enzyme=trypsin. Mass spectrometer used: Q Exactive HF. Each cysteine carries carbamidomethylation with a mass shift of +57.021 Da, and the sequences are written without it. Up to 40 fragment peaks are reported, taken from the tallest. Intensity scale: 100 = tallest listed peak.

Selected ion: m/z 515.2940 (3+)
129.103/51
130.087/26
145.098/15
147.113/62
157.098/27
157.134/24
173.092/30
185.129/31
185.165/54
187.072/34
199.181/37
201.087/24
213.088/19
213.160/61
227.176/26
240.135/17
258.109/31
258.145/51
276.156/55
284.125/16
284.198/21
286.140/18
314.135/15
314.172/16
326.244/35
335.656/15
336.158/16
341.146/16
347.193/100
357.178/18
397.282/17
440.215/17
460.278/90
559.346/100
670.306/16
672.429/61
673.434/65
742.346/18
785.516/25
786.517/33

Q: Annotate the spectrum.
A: a_2 (129.103), y_1-NH3 (130.087), internal-AT-CO (145.098), y_1 (147.113), b_2 (157.098), internal-AL-CO (157.134), internal-AT (173.092), internal-AL (185.129), internal-IV-CO (185.165), internal-GE (187.072), internal-LI-CO (199.181), internal-EA (201.087), internal-IV (213.160), internal-LI (227.176), internal-GEA (258.109), a_3 (258.145), y_2 (276.156), internal-VLA (284.198), b_3 (286.140), internal-LAE (314.172), internal-LIV (326.244), y_3 (347.193), b_4 (357.178), internal-ALIV (397.282), b_5-H2O (440.215), y_4 (460.278), y_5 (559.346), b_7-H2O (670.306), y_6 (672.429), y_7 (785.516)

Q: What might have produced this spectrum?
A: VGEATETALIVLAEK [99%]

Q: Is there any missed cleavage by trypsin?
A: No site was missed.

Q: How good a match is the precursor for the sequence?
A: We calculate m/z 515.2908, so the error is +6.3 ppm.